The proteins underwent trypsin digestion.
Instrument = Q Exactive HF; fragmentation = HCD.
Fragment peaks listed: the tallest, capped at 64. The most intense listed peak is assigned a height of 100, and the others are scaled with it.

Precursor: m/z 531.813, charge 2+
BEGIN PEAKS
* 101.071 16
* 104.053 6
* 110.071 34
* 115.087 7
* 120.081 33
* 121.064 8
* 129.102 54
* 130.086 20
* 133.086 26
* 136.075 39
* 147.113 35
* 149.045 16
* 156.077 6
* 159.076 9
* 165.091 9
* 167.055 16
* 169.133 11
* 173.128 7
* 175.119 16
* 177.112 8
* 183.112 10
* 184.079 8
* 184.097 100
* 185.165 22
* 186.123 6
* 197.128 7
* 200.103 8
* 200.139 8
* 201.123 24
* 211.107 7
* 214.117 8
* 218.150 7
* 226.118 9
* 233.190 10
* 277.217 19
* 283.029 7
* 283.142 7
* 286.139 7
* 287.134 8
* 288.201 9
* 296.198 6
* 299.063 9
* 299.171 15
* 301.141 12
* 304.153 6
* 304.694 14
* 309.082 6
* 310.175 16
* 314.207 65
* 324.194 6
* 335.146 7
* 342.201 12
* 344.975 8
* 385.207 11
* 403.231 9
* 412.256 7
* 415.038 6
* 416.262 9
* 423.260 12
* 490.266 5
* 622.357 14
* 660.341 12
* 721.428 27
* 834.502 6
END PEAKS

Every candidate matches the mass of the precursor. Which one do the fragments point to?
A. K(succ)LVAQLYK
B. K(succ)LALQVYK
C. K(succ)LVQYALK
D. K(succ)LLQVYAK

Answer A: K(succ)LVAQLYK. Matched ions (b and y): 7 for A, 5 for B, 5 for C and 5 for D.

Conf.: 90%
Marked peaks:
- imm Q, 101.07
- y1-H2O, 129.10
- y1-NH3, 130.09
- imm Y, 136.08
- y1, 147.11
- a1, 201.12
- int(VAQ), 299.17
- y2, 310.18
- a2, 314.21
- b2-H2O, 324.19
- b2, 342.20
- int(LVAQ), 412.26
- y3, 423.26
- y5, 622.36
- y6, 721.43
- y7, 834.50